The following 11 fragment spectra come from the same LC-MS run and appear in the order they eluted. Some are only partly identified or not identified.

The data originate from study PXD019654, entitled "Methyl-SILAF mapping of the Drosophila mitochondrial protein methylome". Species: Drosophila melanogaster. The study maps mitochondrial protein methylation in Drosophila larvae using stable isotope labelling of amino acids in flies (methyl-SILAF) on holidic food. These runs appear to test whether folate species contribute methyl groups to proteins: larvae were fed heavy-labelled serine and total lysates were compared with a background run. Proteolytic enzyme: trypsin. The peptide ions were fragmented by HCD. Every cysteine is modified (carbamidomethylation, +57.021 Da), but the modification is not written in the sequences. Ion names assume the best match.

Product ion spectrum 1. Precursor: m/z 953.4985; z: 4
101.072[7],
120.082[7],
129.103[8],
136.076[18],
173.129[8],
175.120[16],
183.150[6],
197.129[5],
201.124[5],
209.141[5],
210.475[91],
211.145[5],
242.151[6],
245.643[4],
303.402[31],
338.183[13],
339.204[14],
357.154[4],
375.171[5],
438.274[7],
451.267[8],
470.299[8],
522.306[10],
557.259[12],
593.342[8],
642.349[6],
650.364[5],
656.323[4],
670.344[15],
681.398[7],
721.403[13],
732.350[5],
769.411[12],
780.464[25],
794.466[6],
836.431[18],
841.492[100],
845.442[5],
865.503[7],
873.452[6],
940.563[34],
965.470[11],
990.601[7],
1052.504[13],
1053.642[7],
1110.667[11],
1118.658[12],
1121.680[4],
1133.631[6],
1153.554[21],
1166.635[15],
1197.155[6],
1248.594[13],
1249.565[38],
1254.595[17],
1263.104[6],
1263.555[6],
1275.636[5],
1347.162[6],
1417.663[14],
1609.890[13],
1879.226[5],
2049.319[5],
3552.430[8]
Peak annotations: b_8 780.464; y_10 1153.554; immonium Y 136.076; y_7 836.431; y_11 1254.595; y_1 175.120; internal PLQ 339.204; y_12 1417.663; y_9 1052.504; y_2 338.183; y_6 721.403; b_11 1118.658; y_8 965.470; y_4 522.306; y_3 451.267; y_5 593.342; b_7 681.398; immonium Q 101.072; internal VPLQ 438.274; b_10 990.601; b_23²⁺ 1197.155; internal IAG 242.151
First choice: KDPIAGVVPLQPAPNRQPDATVQYTTSEDQAALYR via the M+1 peak (weak) / KDPIAGVVPLQPAPN(+0.98)RQPDATVQYTTSEDQAALYR (very weak) / KDPIAGVVPLQPAPNRQ(+0.98)PDATVQYTTSEDQAALYR (very weak)

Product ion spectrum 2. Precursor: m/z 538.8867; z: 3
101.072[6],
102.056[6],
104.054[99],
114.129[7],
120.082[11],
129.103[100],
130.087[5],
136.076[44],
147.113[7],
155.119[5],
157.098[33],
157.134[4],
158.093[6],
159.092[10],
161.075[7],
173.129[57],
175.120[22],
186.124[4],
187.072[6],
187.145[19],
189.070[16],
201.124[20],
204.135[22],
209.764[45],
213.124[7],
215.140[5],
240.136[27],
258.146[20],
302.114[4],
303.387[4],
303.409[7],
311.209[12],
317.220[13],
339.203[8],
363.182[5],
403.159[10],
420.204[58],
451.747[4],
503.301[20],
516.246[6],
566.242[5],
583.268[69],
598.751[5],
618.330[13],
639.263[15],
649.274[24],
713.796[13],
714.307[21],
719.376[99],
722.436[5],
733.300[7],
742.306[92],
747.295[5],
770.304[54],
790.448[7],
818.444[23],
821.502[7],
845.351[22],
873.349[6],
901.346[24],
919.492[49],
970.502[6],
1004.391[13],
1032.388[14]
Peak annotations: immonium M 104.054; y_13²⁺ 742.306; y_5 583.268; y_4 420.204; b_7 770.304; immonium Y 136.076; y_11²⁺ 649.274; b_8 901.346; y_1 175.120; y_7 845.351; y_6 714.307; internal TI-CO 187.145; b_2 189.070; b_9 1032.388; a_9 1004.391; y_12²⁺ 713.796; a_2 161.075; y_13-H2O²⁺ 733.300; immonium E 102.056; a_8 873.349; internal GE 187.072; y_1-NH3 158.093; y_3 363.182; y_10²⁺ 598.751; internal TI 215.140; y_5-NH3 566.242
First choice: MGETTIDMMYGGMR with a sodium ion in place of a proton (+21.982 Da) (unlocalised) (strong)

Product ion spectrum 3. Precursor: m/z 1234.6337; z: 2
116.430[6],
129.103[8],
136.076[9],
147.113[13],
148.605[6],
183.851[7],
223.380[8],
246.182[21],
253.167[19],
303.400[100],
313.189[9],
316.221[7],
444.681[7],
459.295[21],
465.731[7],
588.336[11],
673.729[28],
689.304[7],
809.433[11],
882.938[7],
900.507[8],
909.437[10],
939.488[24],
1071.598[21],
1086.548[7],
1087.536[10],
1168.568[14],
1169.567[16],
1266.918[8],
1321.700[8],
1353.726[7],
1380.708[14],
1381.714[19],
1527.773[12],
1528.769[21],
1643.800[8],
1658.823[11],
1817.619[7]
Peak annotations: b_8 939.488; b_14 M+1 1528.769; y_5 459.295; y_2 246.182; b_2-NH3 253.167; b_13 M+1 1381.714; b_11 M+1 1169.567; b_13 1380.708; b_11 1168.568; y_1 147.113; b_14 1527.773; y_6 588.336; b_15 1658.823; internal GGVV 313.189; immonium Y 136.076; y_1-H2O 129.103; y_10 1086.548
First choice: IRPTVQEDGGDIVFMGYEGGVVK via the M+2 peak (strong)
Matched intensity: 46%

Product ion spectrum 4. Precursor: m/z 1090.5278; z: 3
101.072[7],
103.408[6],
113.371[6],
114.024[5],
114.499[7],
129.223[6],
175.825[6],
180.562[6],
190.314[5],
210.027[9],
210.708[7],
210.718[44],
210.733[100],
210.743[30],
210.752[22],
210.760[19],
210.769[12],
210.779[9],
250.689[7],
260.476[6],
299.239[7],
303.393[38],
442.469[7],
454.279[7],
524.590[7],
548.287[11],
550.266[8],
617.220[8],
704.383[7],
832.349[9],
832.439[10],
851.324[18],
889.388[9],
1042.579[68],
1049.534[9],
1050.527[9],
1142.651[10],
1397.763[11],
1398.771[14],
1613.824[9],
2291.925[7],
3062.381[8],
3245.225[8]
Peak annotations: y_11 1042.579; b_8 851.324; y_15 M+1 1398.771; y_15 1397.763; y_5 548.287; y_9 832.439; b_6 617.220; y_7 704.383; immonium Q 101.072
First choice: GGSM(+15.99)HMYAPNFYGGN(+0.98)GIVGAQVPLGAGVGLACK via the M+2 peak (very weak) / GGSMHM(+15.99)YAPNFYGGNGIVGAQVPLGAGVGLACK via the M+3 peak (very weak) / GGSM(+15.99)HMYAPN(+0.98)FYGGNGIVGAQVPLGAGVGLACK via the M+2 peak (very weak) / GGSM(+15.99)HMYAPNFYGGNGIVGAQVPLGAGVGLACK via the M+3 peak (very weak)

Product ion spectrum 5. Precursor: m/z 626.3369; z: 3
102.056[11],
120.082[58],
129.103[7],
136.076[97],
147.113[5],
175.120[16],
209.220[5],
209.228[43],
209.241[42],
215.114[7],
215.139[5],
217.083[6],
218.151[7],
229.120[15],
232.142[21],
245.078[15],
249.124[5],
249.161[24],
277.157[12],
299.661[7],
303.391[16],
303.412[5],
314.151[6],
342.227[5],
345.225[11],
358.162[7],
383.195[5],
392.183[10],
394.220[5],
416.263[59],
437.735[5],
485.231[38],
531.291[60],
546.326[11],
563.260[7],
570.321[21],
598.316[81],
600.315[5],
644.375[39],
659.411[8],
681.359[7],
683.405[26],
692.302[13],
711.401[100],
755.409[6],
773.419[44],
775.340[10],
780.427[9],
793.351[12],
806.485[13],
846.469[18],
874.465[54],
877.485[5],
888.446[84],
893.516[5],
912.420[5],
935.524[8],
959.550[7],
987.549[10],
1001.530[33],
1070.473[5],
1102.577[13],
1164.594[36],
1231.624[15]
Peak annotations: b_6 711.401; immonium Y 136.076; y_8 888.446; b_5 598.316; y_5 531.291; y_4 416.263; b_7 874.465; y_7 773.419; y_6 644.375; b_4 485.231; y_10 1164.594; y_9 1001.530; a_6 683.405; internal IY-CO 249.161; a_5 570.321; y_2 232.142; a_7 846.469; y_1 175.120; internal ID 229.120; b_10 1231.624; internal DE 245.078; b_9 1102.577; internal IY 277.157; immonium E 102.056; y_3 345.225; b_8 987.549; internal YID 392.183; internal IDE 358.162; b_5²⁺ 299.661; a_8 959.550; y_2-NH3 215.114; y_7-H2O 755.409; internal DE-CO 217.083; b_7²⁺ 437.735
First choice: RAPCIIYIDEIDAIGR via the M+2 peak (very strong)
Matched intensity: 75%

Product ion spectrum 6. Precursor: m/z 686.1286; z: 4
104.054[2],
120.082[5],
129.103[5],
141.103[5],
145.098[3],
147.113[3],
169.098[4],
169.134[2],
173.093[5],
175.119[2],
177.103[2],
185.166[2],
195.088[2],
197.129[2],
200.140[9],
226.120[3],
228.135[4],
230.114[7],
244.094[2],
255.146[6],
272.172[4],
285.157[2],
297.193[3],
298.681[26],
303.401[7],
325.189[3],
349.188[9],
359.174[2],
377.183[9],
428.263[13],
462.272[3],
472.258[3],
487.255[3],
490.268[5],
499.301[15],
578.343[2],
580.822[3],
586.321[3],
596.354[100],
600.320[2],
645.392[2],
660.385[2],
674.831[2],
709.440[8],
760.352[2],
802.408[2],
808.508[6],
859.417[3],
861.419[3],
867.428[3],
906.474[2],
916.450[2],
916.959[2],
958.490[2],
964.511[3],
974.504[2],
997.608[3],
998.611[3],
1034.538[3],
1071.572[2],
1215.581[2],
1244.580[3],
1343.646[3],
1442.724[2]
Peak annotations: y_6 596.354; y_6²⁺ 298.681; y_5 499.301; y_4 428.263; b_4 377.183; a_4 349.188; y_7 709.440; b_3 230.114; y_2-NH3 255.146; y_8 808.508; b_5 490.268; internal PA-CO 141.103; immonium F 120.082; b_2 173.093; internal AGV 228.135; y_2 272.172; internal PA 169.098; a_2 145.098; internal PAGV 325.189; a_5 462.272; b_9 861.419; b_18²⁺ 867.428; internal PAG 226.120; b_5-H2O 472.258; b_19²⁺ 916.959; internal VP 197.129; b_10 974.504; y_1 175.119; internal DQ 244.094; internal VP-CO 169.134; b_7-H2O 600.320; b_4-H2O 359.174
First choice: TAGFIGADQLGDSLKGSDVVVIPAGVPR via the M+2 peak (very strong)
Matched intensity: 75%

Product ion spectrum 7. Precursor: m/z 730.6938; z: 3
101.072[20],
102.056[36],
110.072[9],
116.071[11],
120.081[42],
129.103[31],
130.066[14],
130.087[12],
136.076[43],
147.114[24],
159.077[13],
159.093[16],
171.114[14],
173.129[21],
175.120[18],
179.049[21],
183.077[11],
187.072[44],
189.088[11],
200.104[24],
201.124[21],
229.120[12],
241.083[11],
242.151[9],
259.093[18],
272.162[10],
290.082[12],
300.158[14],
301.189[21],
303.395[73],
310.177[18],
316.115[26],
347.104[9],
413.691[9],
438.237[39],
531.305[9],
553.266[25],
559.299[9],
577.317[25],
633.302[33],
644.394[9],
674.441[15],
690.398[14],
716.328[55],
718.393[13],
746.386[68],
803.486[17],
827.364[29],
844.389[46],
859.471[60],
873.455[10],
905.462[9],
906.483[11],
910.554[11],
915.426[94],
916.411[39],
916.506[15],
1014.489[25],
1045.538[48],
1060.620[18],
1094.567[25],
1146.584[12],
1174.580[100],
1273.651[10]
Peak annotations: b_10 1174.580; y_8 915.426; b_6 746.386; b_7 859.471; y_6 716.328; b_9 1045.538; y_7 844.389; internal GE 187.072; immonium Y 136.076; immonium F 120.081; y_4 438.237; immonium E 102.056; b_5 633.302; y_1-H2O 129.103; y_7-NH3 827.364; internal GEE 316.115; y_9 1014.489; y_5 553.266; internal AQ 200.104; y_1 147.114; internal EV-CO 201.124; immonium Q 101.072; internal EE 259.093; y_2 310.177; internal LGE 300.158; internal LG 171.114; a_6 718.393; internal GE-CO 159.077; a_10 1146.584; internal EV 229.120; y_1-NH3 130.087; internal EE-H2O 241.083; b_11 1273.651; y_7-H2O²⁺ 413.691
First choice: DDRVFILGEEVAQYDGAYK via the M+2 peak (very strong)
Matched intensity: 68%

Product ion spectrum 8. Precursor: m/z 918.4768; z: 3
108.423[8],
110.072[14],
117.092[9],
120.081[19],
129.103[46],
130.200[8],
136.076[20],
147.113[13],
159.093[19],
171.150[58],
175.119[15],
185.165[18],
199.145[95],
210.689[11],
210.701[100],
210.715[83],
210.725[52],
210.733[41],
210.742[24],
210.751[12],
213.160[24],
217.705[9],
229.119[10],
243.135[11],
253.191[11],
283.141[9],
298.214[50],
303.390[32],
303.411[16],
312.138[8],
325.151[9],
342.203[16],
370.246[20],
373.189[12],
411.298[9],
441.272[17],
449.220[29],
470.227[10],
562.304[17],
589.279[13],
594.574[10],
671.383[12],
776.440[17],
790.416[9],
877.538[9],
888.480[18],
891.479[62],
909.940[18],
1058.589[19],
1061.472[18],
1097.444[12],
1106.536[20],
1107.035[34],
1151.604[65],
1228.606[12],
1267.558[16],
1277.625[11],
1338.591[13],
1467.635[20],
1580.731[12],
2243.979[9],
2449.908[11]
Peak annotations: b_2 199.145; y_11 1151.604; a_2 171.150; b_3 298.214; y_1-H2O 129.103; y_19²⁺ M+1 1107.035; y_5 449.220; y_19²⁺ 1106.536; immonium Y 136.076; immonium F 120.081; internal VVLE 441.272; y_6 562.304; y_8 776.440; internal VLE 342.203; immonium H 110.072; y_1 147.113; internal PEDK 470.227; b_4 411.298
First choice: VVVLEPEDKHYYQPMFTLIGGGMK via the M+2 peak (strong)
Matched intensity: 39%

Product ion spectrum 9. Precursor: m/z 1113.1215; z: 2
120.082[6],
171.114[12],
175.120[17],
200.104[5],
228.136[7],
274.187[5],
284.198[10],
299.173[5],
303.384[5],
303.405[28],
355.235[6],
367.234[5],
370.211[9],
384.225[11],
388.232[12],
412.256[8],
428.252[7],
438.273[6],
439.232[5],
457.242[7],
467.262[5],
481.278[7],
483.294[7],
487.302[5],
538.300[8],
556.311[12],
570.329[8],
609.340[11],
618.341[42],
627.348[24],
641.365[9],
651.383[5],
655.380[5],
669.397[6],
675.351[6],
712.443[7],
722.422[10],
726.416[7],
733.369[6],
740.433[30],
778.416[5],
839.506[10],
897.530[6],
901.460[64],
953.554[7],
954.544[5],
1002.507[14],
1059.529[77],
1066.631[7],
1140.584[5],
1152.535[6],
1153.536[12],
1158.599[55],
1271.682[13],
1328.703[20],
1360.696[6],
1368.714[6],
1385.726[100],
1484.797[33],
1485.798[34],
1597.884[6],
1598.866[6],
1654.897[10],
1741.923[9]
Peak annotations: y_14 1385.726; y_10 1059.529; y_8 901.460; y_11 1158.599; y_5 618.341; y_15 M+1 1485.798; y_15 1484.797; b_9 740.433; b_8 627.348; y_13 1328.703; y_1 175.120; y_9 1002.507; y_12 1271.682; b_2 171.114; y_3 388.232; b_8-H2O 609.340; b_3 284.198; b_9-H2O 722.422; b_10 839.506; y_17 1654.897; y_18 1741.923; b_7 570.329; b_5 412.256; b_12 953.554; internal GGI 228.136; b_13 1066.631; a_9 712.443; b_6 483.294; y_16 1597.884; y_6 733.369; b_4 355.235; y_4 487.302; y_2 274.187; y_11-H2O 1140.584; internal AGA 200.104
First choice: VALAGASGLVGGIVGTPADMVNVR via the M+1 peak (very strong)
Matched intensity: 76%

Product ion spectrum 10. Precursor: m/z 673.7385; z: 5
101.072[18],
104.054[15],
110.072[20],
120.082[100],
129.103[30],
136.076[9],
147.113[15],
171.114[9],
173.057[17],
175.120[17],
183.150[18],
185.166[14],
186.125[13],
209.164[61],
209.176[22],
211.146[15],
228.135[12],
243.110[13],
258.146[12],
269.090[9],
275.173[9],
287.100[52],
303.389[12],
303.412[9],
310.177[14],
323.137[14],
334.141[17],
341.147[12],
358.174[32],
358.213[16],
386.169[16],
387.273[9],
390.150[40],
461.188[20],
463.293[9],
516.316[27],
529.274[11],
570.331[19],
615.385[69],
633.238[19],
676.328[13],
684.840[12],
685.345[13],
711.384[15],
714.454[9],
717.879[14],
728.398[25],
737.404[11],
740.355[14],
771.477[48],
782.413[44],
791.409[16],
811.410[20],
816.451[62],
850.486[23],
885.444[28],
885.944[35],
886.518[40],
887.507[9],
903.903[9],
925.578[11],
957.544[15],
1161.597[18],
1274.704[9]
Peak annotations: immonium F 120.082; y_13-H2O²⁺ 782.413; y_15²⁺ M+1 885.944; y_1-H2O 129.103; y_15²⁺ 885.444; y_6 728.398; immonium H 110.072; immonium Q 101.072; y_13²⁺ 791.409; y_1 147.113; immonium M 104.054; y_12²⁺ 717.879; b_13²⁺ 740.355; b_12²⁺ 676.328; b_3 258.146; b_2 171.114; y_2 275.173
First choice: LGSSQNWDHIVNQIGMFCFTGLKPEQVQK via the M+3 peak (strong)
Matched intensity: 30%

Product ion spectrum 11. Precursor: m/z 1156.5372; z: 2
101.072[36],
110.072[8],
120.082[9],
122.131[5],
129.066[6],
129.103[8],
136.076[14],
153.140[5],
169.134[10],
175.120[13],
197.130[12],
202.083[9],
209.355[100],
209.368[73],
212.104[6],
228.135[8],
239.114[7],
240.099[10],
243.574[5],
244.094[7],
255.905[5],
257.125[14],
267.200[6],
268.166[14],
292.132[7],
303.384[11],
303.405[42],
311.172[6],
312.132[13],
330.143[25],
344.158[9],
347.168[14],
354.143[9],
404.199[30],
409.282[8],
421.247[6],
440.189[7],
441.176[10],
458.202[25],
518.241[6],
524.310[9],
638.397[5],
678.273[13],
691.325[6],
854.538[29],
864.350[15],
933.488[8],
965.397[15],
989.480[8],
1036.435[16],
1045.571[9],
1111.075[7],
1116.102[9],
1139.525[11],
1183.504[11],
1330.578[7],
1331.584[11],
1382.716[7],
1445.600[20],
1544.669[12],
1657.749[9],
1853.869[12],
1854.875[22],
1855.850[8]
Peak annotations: immonium Q 101.072; y_3 404.199; b_3 330.143; b_4 458.202; y_15 M+1 1854.875; y_11 1445.600; y_8 1036.435; y_6 864.350; y_7 965.397; y_5 678.273; b_3-H2O 312.132; y_15 1853.869; y_12 1544.669; y_10 M+1 1331.584; y_9 1183.504; b_4-NH3 441.176; y_13 1657.749; immonium F 120.082; internal PVIVD 524.310; internal SQQ 344.158; b_2 202.083; y_1-H2O 129.103; internal PVIV 409.282; b_4-H2O 440.189; y_10 1330.578; y_4 518.241
First choice: NSQQPVIVDFFATWCNPCK via the M+1 peak (very strong)
Matched intensity: 41%